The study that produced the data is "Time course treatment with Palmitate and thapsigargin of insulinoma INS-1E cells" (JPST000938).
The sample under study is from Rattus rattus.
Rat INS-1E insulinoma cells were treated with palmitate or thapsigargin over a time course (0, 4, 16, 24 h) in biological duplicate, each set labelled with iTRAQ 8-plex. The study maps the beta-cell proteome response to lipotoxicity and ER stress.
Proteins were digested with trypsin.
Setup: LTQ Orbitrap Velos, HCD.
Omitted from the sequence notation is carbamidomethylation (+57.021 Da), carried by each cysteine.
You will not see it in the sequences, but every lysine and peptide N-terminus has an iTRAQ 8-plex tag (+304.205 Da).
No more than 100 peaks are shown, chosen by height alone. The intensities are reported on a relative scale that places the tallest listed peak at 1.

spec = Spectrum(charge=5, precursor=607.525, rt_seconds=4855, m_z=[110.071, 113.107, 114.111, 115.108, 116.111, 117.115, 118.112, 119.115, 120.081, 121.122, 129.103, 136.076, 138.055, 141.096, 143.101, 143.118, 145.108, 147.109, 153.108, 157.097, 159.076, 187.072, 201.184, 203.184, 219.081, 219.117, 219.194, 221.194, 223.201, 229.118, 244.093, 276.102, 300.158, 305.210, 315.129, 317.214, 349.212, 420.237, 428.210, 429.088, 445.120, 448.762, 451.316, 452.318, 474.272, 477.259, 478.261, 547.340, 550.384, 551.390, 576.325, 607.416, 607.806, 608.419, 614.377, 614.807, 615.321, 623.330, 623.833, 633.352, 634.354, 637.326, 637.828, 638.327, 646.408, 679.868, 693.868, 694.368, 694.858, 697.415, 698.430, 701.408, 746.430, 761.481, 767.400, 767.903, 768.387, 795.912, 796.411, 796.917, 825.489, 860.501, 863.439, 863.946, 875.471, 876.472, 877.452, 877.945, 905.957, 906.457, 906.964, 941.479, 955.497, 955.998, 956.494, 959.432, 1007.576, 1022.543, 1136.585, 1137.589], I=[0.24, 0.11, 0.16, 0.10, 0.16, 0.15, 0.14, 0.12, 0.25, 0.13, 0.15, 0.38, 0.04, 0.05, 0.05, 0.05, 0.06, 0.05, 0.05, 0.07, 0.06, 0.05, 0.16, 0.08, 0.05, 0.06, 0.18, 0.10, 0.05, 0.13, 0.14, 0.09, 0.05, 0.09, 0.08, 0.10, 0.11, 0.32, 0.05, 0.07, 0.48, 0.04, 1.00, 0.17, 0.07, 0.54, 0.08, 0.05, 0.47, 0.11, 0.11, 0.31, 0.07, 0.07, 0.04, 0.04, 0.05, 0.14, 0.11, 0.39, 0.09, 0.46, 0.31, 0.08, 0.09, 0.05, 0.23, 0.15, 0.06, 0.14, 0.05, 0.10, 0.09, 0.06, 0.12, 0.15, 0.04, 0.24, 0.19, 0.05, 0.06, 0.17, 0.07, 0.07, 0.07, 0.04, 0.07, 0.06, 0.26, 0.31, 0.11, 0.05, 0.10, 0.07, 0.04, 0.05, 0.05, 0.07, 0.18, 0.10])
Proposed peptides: {"N[Deamidated]GVGLEFNHLFGYGVLDAGAM[Oxidation]VK": "firm"}
Mods: deamidation on N1 and oxidation on M21 | Theoretical neutral mass: 3032.5891 Da | Explained intensity: 74% | Bonds covered: 20 of 22 | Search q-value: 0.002 | Protein: Neuroendocrine convertase 2 (Pcsk2, P28841) | Location: 431-453 | Observed mass: 3032.589 Da
Matched peaks: 451.316 [y1], 477.259 [b2], 550.384 [y2], 637.326 [b9^2+], 633.352 [b4], 136.076 [Y immonium], 420.237 [b1], 906.457 [b14^2+ 13C], 637.828 [b9^2+ 13C], 905.957 [b14^2+], 795.912 [b12^2+], 110.071 [H immonium], 693.868 [b10^2+], 796.411 [b12^2+ 13C], 1136.585 [b8], 452.318 [y1 13C], 116.111 [reporter ion], 114.111 [reporter ion], 129.103 [internal-GV-28], 767.903 [b11^2+ 13C], 117.115 [reporter ion], 694.368 [b10^2+ 13C], 244.093 [internal-DAG], 697.415 [y3], 118.112 [reporter ion], 229.118 [internal-LD], 121.122 [reporter ion], 767.400 [b11^2+], 119.115 [reporter ion], 576.325 [b3], 551.390 [y2 13C], 113.107 [reporter ion], 349.212 [y3^2+], 906.964 [b14^2+ 13C2], 317.214 [y3-64^2+], 955.497 [b15^2+], 115.108 [reporter ion], 1137.589 [b8 13C], 634.354 [b4 13C], 746.430 [b5], 276.102 [internal-GAM[Oxidation]], 305.210 [intact tag], 638.327 [b9^2+ 13C2], 478.261 [b2 13C], 315.129 [internal-DAGA], 157.097 [internal-GV], 877.452 [b13^2+], 1022.543 [b7], 875.471 [b6], 955.998 [b15^2+ 13C], 694.858 [b10^2+ 13C2], 159.076 [internal-DA-28], 825.489 [y5], 761.481 [y5-64], 877.945 [b13^2+ 13C], 219.081 [internal-AM[Oxidation]], 187.072 [internal-DA], 300.158 [internal-GLE], 796.917 [b12^2+ 13C2], 698.430 [y3 13C], 876.472 [b6 13C], 956.494 [b15^2+ 13C2], 448.762 [y6^2+]